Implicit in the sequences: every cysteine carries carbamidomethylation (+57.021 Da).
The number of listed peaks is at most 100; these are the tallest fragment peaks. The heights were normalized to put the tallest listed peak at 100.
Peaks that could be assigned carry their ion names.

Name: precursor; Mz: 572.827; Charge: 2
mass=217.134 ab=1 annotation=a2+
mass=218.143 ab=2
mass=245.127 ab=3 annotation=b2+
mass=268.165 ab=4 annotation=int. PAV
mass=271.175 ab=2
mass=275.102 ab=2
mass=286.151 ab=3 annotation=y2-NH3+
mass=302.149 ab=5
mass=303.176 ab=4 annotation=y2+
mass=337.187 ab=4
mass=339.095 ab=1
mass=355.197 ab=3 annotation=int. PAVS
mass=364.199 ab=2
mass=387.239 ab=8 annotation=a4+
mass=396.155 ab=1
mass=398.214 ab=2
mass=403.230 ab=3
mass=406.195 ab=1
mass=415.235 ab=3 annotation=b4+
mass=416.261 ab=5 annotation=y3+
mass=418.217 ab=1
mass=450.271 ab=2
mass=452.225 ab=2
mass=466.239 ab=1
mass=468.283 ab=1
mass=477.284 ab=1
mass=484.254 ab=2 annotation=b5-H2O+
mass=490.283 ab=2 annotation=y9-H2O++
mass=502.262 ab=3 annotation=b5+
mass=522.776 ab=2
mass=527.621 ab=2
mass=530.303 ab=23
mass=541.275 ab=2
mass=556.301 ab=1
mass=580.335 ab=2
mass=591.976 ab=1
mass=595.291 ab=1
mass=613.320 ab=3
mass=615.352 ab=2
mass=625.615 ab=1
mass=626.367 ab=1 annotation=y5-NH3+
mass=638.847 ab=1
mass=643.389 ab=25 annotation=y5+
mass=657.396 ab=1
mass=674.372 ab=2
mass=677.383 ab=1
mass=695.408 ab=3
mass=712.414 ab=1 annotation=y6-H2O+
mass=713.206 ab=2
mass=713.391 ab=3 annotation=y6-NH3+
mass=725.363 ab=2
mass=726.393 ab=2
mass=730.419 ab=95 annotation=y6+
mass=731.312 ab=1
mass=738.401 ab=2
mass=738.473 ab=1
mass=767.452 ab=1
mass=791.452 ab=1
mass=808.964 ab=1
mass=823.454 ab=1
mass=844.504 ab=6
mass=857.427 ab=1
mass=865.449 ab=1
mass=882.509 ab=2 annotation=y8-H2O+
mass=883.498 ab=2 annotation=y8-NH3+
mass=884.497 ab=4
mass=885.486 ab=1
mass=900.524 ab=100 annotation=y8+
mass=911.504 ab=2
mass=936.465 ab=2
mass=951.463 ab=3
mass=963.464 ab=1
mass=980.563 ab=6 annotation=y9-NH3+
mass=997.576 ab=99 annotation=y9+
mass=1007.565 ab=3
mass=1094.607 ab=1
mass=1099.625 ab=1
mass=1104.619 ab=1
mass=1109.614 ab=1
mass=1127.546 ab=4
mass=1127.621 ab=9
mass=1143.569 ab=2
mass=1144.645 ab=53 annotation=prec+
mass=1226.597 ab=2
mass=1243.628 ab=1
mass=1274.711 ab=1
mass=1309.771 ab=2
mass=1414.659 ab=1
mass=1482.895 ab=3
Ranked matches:
1. FPAVSNLIQR	favoured, 65%
2. FPAVNSLIQR	outside chance, 10%
3. something unlisted	outside chance, 25%
Precursor neutral mass: 1143.639 Da

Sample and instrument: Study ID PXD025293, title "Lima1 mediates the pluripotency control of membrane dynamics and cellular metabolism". Sample origin: Mus musculus. Sample conditions: treatment: proximity-dependent biotinylation of Lima1 interactors; extract: anti-biotin antibody enrichment of biotinylated peptides. Digestion enzyme: trypsin. The instrument was timsTOF Pro. The peak lists were processed by MaxQuant, which moves fragments of known charge to their 1+ m/z.